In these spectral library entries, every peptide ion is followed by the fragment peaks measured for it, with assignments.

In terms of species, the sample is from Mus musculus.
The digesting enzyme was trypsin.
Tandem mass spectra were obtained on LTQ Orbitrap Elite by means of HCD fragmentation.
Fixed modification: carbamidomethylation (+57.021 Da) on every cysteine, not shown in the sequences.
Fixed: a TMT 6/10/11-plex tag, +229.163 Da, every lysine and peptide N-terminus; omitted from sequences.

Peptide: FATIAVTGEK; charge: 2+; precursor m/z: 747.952
peak 110.071 / 35
peak 120.081 / 6 [imm. F]
peak 136.076 / 23
peak 173.092 / 5
peak 178.217 / 42
peak 179.082 / 16
peak 186.153 / 6
peak 188.160 / 11
peak 230.113 / 7
peak 230.170 / 100 [whole tag]
peak 247.179 / 5
peak 248.181 / 90
peak 289.208 / 5
peak 329.241 / 5
peak 343.255 / 8
peak 349.242 / 9 [a(1)]
peak 376.278 / 22 [y(1)]
peak 377.239 / 7 [b(1)]
peak 420.277 / 5 [a(2)]
peak 448.276 / 12 [b(2)]
peak 501.810 / 5
peak 505.318 / 7 [y(2)]
peak 521.331 / 5 [a(3)]
peak 531.325 / 8
peak 545.330 / 13
peak 549.326 / 13 [b(3)]
peak 562.340 / 6 [y(3)]
peak 587.872 / 6
peak 601.868 / 6
peak 642.379 / 9
peak 656.374 / 6
peak 662.406 / 7 [b(4)]
peak 663.390 / 11 [y(4)]
peak 665.353 / 5
peak 687.434 / 6
peak 690.887 / 5
peak 699.893 / 12
peak 733.449 / 11 [b(5)]
peak 742.431 / 5
peak 833.481 / 7 [y(6)]
ID confidence: 99%